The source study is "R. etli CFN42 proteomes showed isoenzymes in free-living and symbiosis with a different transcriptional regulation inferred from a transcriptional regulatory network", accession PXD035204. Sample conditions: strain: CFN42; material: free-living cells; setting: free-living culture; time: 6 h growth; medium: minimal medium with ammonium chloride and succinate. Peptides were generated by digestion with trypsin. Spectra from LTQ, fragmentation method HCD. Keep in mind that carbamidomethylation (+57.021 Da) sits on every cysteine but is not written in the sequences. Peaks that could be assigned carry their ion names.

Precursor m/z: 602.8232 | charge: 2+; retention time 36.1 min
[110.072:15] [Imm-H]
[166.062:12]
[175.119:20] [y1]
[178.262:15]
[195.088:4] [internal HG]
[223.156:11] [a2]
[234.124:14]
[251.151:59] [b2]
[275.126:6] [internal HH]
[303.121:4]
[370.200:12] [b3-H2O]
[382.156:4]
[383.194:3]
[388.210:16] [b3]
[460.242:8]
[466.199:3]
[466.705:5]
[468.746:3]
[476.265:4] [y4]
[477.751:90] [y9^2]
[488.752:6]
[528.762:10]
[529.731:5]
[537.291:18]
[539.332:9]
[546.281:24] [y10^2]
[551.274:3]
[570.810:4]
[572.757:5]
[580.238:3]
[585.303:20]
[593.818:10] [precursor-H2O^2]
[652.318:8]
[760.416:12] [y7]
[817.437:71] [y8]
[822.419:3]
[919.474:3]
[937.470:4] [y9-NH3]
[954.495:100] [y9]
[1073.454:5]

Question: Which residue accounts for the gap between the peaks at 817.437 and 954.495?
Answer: Gap 137.058: histidine (H), residue mass 137.059.

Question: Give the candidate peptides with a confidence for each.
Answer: LHHGGQVGLMR (99%)
Further peaks fit a co-eluting peptide: DNGPGIDPQHR (2+, m/z 603.29): y4 = 537.291, y5 = 652.318, y7 = 822.419, y8 = 919.474